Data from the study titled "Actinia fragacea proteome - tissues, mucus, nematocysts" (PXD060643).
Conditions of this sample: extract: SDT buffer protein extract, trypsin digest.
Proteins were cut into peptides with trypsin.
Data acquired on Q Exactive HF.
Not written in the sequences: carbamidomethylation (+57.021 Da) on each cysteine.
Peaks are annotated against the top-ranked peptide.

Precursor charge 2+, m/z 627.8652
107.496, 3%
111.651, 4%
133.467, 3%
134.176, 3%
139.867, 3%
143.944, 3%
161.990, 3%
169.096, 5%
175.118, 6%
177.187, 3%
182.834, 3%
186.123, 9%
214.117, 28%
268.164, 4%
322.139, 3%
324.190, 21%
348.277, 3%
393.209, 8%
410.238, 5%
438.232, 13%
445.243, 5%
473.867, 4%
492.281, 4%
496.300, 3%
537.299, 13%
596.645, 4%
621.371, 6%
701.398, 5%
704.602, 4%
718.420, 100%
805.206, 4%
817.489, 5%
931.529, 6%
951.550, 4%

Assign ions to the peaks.
175.118 y1, 621.371 y5, 718.420 y6, 817.489 y7, 931.529 y8, 324.190 b3, 438.232 b4, 537.299 b5, 701.398 y6-NH3, 410.238 a4, 186.123 int(VN-CO), 214.117 int(VN), 445.243 int(PSFI)

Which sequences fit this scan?
[Gln->pyro-Glu]-QLVNVPSFIVR (confidence 0.99)

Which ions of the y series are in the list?
y1, y5, y6, y7 and y8.